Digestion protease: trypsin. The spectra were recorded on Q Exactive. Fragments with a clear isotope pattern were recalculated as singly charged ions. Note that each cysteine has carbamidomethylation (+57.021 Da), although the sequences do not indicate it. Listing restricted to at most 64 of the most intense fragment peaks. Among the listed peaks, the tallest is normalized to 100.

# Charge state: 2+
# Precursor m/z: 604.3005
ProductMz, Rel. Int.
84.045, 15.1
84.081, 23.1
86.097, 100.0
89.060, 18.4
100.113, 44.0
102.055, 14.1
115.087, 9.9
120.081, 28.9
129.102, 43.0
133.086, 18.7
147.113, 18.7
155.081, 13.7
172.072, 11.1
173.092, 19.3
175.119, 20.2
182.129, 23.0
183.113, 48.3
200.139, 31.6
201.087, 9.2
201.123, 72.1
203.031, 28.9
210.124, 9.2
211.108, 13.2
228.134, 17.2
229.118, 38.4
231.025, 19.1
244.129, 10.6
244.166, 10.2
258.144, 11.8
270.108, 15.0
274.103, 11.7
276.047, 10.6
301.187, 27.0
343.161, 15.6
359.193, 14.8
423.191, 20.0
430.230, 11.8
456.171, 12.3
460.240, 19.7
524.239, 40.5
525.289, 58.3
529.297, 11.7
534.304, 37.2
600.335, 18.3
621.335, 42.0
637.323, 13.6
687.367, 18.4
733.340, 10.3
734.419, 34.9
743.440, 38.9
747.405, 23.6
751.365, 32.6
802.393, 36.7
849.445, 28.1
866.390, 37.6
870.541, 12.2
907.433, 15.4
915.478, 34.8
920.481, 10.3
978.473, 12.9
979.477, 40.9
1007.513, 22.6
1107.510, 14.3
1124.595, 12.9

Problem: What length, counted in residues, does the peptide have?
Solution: It contains 11 residues.

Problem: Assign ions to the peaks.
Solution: 175.119 y1 | 534.304 y4 | 621.335 y5 | 734.419 y6 | 849.445 y7 | 920.481 y8 | 1007.513 y9 | 201.087 b2 | 270.108 b3-H2O | 456.171 b5-H2O | 102.055 a1 | 173.092 a2 | 274.103 SAD internal | 84.045 immonium E-H2O | 86.097 immonium L/I

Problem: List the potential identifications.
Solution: EASADLSPYVR, probability 0.99

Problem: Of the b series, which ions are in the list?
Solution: b2.

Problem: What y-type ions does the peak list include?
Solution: y1, y4, y5, y6, y7, y8 and y9.

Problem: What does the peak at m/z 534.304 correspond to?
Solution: Peak m/z 534.304 -> y4: the last 4 residues (PYVR), charge 1+.